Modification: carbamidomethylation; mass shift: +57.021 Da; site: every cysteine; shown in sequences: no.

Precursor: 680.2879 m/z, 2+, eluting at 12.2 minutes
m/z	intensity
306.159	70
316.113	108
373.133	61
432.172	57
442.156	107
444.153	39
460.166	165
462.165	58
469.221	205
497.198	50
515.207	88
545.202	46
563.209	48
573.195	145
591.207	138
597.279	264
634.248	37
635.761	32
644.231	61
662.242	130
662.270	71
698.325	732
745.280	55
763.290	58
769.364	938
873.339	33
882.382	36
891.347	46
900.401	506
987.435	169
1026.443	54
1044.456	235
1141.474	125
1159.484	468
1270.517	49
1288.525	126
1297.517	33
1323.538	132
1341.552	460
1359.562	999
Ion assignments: {"y_2 +MR": 306.159, "y_3 +Y": 469.221, "y_4 +Q": 597.279, "y_5 +T": 698.325, "y_6 +A": 769.364, "y_7 +M": 900.401, "y_8 +S": 987.435, "y_9 +G": 1044.456, "y_10 +D": 1159.484, "y_11 +E": 1288.525, "b_3 +AED": 316.113, "b_4 +G": 373.133, "b_5 +S": 460.166, "b_6 +M": 591.207, "b_7 +A": 662.242, "b_8 +T": 763.290, "b_9 +Q": 891.347, "y_9-H2O": 1026.443, "y_10-H2O": 1141.474, "y_11-H2O": 1270.517, "y_11-H2O++": 635.761, "b_5-H2O": 442.156, "b_6-H2O": 573.195, "b_7-H2O": 644.231, "b_8-H2O": 745.280, "b_9-H2O": 873.339, "a_5": 432.172, "a_6": 563.209, "a_7": 634.248, "p": 1359.562}
Sequence: AEDGSMATQYMR
Certainty: firm, 99%
Competing matches: none
Formula: C54H86N16O21S2; Matched intensity: 86%; Bonds covered: 10 of 11; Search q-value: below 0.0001; Source protein: Alpha-glucan phosphorylase (Amuc_0235, B2UMC9); Position in protein: 79-90; Stretches of unproven order: M11-R12

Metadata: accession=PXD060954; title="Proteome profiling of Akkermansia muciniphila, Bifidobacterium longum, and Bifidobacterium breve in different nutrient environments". Organism(s): Akkermansia muciniphila ATCC BAA-835. Conditions of this sample: strain: ATCC BAA-835; treatment: monoculture; medium: BHI base medium; material: cell pellet; time: 24 h. Proteins were subjected to digestion with trypsin. Mass spectrometer used: timsTOF Pro.